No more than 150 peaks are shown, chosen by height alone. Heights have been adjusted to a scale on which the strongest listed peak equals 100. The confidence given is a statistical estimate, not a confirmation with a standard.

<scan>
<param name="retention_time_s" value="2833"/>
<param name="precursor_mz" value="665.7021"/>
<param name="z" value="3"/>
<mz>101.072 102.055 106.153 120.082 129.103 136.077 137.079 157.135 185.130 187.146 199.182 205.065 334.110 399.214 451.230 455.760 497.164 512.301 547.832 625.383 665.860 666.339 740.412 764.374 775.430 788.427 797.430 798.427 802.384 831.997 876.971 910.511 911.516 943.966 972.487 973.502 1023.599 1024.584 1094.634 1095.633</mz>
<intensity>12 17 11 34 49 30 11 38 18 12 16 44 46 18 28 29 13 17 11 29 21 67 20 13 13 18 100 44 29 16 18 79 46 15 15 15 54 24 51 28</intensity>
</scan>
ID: M[+15.9949]GQ[+0.9840]LAGLNVAIIGDILHSR
Estimated confidence: 0.55
Not ruled out: M[+15.9949]GQLAGLN[+0.9840]VAIIGDILHSR, probability 0.30; anything else, probability 0.15
Fragment ions (first sequence): 399.214 is y3, 512.301 is y4, 625.383 is y5, 740.412 is y6, 797.430 is y7, 910.511 is y8, 455.760 is y8^2+, 1023.599 is y9, 1094.634 is y10, 547.832 is y10^2+, 205.065 is b2, 334.110 is b3, 802.384 is b8, 972.487 is b10, 157.135 is internal LA-CO, 185.130 is internal LA, 798.427 is y7 isotope, 911.516 is y8 isotope, 1095.633 is y10 isotope

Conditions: The sample is from Desulfofundulus sp. TPOSR. The sample: strain: TPOSR (DSM 110707); genome: GCF_011393055.1; material: cells; treatment: lactate (20 mM) as electron donor; time: mid-exponential phase. The proteins had been digested by trypsin. These are HCD spectra acquired on Orbitrap Exploris 480.